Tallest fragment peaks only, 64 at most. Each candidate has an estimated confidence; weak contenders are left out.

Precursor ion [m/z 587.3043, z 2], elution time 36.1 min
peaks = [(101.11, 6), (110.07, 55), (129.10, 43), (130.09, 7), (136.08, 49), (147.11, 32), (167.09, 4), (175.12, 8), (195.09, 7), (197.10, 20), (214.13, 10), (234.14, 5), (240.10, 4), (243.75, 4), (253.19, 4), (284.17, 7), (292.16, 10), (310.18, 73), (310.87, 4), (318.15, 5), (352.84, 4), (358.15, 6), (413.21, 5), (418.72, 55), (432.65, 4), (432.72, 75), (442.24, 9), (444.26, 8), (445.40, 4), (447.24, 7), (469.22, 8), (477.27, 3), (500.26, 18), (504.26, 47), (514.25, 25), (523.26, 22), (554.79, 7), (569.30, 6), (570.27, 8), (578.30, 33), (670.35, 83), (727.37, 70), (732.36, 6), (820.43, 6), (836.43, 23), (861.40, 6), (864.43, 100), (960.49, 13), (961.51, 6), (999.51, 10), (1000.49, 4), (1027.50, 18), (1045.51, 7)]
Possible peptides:
1. GRVEIDGHYK, 99%
Mods: none
Calculated monoisotopic mass: 1172.5938 Da
Precursor mass error: +0.2 ppm
Intensity explained: 80%
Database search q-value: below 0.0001
Precursor neutral mass: 1172.594 Da
Order not shown by the fragments: G1-R2, I5-D6
Peak annotations: y(1) (147.11) | y(2) (310.18) | y(3) (447.24) | y(4) (504.26) | y(6) (732.36) | y(7) (861.40) | y(8) (960.49) | b(2) (214.13) | b(4) (442.24) | b(6) (670.35) | b(7) (727.37) | b(8) (864.43) | b(8)++ (432.72) | b(9) (1027.50) | b(9)++ (514.25) | y(1)-H2O (129.10) | y(1)-NH3 (130.09) | y(2)-H2O (292.16) | b(2)-NH3 (197.10) | a(8) (836.43) | a(9) (999.51) | precursor-H2O++ (578.30) | GH-CO internal (167.09) | GH internal (195.09) | GHY internal (358.15) | immonium K (101.11) | immonium H (110.07) | immonium Y (136.08)

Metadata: Peptides were generated by digestion with trypsin. Tandem mass spectra were obtained on Orbitrap Exploris 480 by means of HCD fragmentation.